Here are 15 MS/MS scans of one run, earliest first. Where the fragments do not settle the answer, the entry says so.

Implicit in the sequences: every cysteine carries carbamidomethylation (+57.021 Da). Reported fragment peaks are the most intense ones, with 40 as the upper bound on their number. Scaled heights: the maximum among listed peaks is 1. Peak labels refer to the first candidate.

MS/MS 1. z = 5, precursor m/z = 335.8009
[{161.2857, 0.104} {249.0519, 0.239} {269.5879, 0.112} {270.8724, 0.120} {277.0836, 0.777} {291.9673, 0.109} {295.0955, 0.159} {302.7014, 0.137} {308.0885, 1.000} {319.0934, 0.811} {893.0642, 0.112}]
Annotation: none made
Putative peptide: unassigned
Measured neutral mass: 1673.968 Da

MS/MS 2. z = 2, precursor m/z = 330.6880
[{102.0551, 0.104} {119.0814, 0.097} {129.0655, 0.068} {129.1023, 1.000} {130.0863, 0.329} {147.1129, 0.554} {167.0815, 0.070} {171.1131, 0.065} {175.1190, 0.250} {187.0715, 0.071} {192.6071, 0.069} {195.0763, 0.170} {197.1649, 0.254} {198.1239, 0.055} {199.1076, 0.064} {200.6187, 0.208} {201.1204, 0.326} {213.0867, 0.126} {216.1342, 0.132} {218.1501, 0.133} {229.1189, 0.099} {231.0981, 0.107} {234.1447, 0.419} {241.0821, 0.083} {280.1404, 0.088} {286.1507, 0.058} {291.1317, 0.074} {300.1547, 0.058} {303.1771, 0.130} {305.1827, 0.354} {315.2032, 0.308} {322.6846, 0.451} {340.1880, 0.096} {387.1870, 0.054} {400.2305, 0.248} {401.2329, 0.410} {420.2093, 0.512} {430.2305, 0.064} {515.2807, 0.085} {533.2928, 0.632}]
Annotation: none made
Putative peptide: none found
Measured neutral mass: 659.361 Da

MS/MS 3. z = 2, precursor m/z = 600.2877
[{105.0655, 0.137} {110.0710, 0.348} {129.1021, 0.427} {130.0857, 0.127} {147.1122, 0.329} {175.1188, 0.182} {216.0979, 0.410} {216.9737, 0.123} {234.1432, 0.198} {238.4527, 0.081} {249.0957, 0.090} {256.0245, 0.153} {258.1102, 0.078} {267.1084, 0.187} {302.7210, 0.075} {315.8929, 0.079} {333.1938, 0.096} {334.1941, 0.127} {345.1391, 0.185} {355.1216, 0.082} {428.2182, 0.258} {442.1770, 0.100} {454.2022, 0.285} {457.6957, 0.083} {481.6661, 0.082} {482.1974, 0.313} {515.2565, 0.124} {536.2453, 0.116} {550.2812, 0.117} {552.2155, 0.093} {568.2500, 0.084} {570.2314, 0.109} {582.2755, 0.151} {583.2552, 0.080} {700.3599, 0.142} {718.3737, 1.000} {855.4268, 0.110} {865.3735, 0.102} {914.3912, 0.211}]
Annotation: none made
Putative peptide: no confident match
Measured neutral mass: 1198.561 Da

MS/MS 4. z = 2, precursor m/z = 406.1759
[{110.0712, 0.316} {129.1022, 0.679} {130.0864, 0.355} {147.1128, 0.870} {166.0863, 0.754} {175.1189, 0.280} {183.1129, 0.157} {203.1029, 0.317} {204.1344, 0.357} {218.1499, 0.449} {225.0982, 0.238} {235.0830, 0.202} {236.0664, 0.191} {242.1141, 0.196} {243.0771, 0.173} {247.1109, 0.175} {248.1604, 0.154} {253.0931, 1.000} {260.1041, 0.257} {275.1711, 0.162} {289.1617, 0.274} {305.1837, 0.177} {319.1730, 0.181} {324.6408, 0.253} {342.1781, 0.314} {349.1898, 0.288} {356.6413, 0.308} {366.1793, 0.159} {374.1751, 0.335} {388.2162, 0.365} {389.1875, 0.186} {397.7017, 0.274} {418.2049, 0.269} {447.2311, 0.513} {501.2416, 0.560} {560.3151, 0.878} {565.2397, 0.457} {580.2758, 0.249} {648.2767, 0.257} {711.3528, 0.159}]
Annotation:
m/z 175.1189: y1
m/z 289.1617: y3
m/z 418.2049: y4
m/z 565.2397: y5
m/z 356.6413: y6^2
m/z 247.1109: b2
m/z 501.2416: y5-CH4SO
m/z 648.2767: y6-CH4SO
m/z 324.6408: y6-CH4SO^2
m/z 183.1129: b2-CH4SO
m/z 374.1751: precursor-CH4SO^2
Putative peptide: VM[+15.9949]M[+15.9949]EGGR
Probability correct: 90%
Share of listed intensity explained: 24%
Bond coverage: 5 of 6
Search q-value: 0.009
Measured neutral mass: 810.337 Da

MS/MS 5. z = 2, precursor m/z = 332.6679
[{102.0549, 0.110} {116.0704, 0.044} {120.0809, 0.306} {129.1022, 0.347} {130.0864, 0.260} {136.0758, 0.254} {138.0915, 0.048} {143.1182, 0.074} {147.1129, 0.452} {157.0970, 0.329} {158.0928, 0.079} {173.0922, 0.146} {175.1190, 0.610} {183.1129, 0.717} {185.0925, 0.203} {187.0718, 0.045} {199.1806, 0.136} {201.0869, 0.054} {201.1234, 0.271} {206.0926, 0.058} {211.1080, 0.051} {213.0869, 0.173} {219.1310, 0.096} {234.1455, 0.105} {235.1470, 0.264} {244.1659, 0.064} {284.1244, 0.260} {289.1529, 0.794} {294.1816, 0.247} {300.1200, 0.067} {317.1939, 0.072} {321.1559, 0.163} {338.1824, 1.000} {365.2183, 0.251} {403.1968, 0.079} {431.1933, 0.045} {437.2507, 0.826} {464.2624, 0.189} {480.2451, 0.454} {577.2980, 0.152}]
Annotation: none made
Putative peptide: unidentified
Measured neutral mass: 663.321 Da

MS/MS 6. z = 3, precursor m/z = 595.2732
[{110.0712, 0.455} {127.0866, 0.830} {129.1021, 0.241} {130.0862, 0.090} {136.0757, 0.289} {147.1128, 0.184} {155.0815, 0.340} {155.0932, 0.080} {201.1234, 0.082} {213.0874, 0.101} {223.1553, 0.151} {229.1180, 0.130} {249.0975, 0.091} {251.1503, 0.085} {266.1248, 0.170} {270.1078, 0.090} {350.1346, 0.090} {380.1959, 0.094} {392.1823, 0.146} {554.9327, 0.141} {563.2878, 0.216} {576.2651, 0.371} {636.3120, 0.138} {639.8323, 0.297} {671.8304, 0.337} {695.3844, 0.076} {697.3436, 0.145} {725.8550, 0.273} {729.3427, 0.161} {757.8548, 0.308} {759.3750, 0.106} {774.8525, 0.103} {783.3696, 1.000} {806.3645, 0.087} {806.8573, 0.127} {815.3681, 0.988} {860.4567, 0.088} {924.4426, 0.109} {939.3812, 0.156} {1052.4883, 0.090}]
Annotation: none made
Putative peptide: unidentified
Measured neutral mass: 1782.798 Da

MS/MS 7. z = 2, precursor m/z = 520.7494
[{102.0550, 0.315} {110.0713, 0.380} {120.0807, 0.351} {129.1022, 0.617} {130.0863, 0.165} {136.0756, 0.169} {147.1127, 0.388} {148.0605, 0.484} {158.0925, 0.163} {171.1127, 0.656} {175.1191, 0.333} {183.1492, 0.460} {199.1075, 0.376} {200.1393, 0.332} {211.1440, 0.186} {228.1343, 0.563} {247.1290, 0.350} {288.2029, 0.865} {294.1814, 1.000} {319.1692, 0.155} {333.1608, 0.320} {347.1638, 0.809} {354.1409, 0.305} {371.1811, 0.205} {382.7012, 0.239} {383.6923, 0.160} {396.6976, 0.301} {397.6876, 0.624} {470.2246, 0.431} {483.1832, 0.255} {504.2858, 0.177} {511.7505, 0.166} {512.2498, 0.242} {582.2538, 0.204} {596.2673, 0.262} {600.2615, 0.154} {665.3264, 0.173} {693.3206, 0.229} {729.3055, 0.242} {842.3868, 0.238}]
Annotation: none made
Putative peptide: no peptide assigned
Measured neutral mass: 1039.484 Da

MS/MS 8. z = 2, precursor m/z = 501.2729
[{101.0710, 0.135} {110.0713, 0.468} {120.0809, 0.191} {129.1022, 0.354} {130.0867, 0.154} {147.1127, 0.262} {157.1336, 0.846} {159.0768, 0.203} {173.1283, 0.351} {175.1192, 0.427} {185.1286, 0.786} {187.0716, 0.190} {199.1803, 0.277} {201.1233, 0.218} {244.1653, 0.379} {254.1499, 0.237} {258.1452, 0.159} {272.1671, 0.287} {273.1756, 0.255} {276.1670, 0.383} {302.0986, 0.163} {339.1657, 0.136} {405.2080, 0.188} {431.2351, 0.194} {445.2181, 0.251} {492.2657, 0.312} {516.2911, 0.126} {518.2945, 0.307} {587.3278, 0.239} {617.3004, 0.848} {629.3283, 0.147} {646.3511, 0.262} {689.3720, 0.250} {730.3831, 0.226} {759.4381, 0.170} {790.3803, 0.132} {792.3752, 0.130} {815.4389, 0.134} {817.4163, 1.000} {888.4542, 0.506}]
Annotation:
m/z 175.1192: y1
m/z 431.2351: y4
m/z 617.3004: y6
m/z 730.3831: y7
m/z 817.4163: y8
m/z 888.4542: y9
m/z 185.1286: b2
m/z 254.1499: b3-H2O
m/z 157.1336: a2
m/z 244.1653: a3
m/z 492.2657: precursor-H2O^2
m/z 159.0768: internal AS
m/z 173.1283: internal SL-CO
m/z 187.0716: internal DA
m/z 201.1233: internal SL
Putative peptide: IASLDAANAR
Probability correct: 95%
Share of listed intensity explained: 55%
Bond coverage: 6 of 9
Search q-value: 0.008
Measured neutral mass: 1000.531 Da

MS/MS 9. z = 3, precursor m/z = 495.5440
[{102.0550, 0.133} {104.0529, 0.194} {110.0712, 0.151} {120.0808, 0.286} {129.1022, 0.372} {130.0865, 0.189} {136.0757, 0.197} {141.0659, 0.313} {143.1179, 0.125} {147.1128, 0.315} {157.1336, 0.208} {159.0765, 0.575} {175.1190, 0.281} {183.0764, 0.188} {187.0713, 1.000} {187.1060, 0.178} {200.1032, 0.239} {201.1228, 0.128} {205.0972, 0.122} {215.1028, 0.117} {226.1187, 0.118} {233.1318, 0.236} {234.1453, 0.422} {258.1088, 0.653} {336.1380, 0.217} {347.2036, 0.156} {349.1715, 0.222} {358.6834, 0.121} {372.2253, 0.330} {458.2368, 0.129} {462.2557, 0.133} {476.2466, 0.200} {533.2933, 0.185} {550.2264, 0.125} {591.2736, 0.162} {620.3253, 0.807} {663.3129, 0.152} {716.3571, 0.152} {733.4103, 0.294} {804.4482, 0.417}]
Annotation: none made
Putative peptide: no reliable match
Measured neutral mass: 1483.610 Da
Several fragments fit a peptide of similar m/z: GEALSALDSK [z=2] - y1 147.1128, b2 187.0713, y2 234.1453, b3 258.1088, y3 349.1715, y4 462.2557, y5 533.2933, y6 620.3253, y7 733.4103, y8 804.4482

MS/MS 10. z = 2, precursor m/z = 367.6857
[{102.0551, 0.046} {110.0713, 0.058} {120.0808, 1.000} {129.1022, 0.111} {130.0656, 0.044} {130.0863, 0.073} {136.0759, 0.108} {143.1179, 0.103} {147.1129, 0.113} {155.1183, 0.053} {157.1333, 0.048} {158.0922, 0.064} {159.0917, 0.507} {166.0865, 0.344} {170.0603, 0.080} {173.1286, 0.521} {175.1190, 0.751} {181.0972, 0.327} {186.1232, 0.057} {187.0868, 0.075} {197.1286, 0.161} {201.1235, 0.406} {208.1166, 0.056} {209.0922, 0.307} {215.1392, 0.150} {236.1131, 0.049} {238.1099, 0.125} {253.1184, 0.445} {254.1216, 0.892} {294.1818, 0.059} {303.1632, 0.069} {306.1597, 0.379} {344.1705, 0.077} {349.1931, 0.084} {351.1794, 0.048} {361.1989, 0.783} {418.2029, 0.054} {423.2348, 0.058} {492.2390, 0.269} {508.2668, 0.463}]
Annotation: none made
Putative peptide: no reliable match
Measured neutral mass: 733.357 Da

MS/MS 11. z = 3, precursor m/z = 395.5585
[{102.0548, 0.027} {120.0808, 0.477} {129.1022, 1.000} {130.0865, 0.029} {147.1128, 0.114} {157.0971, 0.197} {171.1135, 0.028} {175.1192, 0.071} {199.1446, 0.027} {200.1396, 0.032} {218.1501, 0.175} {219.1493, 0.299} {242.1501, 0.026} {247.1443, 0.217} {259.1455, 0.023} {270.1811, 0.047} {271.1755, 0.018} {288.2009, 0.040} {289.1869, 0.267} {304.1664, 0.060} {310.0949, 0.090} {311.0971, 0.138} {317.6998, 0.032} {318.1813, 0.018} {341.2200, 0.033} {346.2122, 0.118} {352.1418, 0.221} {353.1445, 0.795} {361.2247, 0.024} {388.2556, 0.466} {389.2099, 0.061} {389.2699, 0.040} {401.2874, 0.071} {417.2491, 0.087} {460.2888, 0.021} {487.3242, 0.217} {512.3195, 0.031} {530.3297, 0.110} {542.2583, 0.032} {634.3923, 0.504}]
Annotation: none made
Putative peptide: not identified
Measured neutral mass: 1183.654 Da
Several fragments fit a peptide of similar m/z: GVFVVAAK [z=2] - y1 147.1128, b2 157.0971, y2 218.1501, y3 289.1869, b3 304.1664, y4 388.2556, y5 487.3242, y6 634.3923

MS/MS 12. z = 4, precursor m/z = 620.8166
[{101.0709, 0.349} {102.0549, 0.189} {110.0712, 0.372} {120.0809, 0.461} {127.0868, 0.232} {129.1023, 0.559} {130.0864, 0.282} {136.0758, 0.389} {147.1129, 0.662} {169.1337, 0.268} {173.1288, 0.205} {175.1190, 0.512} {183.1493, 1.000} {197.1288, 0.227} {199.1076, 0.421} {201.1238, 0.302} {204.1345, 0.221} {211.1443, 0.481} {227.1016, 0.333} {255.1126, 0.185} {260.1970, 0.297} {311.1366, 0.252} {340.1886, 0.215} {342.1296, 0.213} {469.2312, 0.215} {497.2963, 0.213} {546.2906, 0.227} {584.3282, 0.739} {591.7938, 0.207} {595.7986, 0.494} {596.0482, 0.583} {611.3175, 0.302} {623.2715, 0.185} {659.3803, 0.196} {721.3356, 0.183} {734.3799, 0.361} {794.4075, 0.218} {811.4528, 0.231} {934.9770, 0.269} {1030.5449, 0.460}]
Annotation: none made
Putative peptide: no reliable match
Measured neutral mass: 2479.237 Da

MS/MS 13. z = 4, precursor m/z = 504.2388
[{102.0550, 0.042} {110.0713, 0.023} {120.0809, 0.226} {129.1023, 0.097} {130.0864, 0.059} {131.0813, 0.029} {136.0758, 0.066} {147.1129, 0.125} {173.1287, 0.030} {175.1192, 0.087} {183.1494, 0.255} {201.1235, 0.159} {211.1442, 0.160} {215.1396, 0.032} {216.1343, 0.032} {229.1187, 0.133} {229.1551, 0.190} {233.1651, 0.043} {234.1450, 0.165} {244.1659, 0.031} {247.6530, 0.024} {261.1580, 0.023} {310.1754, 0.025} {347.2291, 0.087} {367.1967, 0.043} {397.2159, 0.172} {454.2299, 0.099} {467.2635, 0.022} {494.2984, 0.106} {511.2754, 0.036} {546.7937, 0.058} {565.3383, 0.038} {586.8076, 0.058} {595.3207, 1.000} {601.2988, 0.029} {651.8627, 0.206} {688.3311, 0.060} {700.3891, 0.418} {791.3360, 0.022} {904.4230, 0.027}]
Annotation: none made
Putative peptide: none found
Measured neutral mass: 2012.926 Da

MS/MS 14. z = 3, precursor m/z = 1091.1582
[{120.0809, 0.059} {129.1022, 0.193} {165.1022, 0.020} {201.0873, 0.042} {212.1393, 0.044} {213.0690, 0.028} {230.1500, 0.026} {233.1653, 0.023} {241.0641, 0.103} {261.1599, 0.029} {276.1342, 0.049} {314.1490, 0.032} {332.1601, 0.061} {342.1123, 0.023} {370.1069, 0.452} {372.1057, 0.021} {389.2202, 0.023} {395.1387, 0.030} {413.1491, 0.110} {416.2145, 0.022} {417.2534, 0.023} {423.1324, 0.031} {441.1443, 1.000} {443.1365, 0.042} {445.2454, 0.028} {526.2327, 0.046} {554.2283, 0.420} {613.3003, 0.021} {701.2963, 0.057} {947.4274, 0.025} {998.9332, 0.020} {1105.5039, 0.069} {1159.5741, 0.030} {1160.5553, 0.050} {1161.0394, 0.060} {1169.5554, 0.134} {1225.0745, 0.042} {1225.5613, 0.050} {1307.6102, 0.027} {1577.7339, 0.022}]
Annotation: none made
Putative peptide: none found
Measured neutral mass: 3270.453 Da

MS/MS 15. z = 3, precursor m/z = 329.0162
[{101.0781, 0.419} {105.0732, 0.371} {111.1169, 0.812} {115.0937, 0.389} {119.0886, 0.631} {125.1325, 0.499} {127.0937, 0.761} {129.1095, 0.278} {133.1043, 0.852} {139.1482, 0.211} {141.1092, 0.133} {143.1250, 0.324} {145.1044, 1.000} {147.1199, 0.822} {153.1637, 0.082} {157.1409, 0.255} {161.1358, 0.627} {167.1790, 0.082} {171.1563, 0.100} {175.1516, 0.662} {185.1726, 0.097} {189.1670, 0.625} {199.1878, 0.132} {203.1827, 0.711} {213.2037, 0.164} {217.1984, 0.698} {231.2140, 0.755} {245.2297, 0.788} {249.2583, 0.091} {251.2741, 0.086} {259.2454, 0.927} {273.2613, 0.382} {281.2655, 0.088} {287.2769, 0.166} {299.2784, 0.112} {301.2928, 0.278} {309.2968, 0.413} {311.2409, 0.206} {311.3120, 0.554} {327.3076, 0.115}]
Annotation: none made
Putative peptide: unknown
Measured neutral mass: 984.027 Da

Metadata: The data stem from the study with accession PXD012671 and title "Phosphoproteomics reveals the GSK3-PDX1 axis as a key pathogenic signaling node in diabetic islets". Species in the dataset: Homo sapiens and Mus musculus. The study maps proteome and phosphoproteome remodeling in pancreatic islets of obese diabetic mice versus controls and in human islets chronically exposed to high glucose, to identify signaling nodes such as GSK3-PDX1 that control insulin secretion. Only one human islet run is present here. Experimental condition: material: pancreatic islets. The peptides come from proteins digested with trypsin. Spectra from Q Exactive, fragmentation method HCD.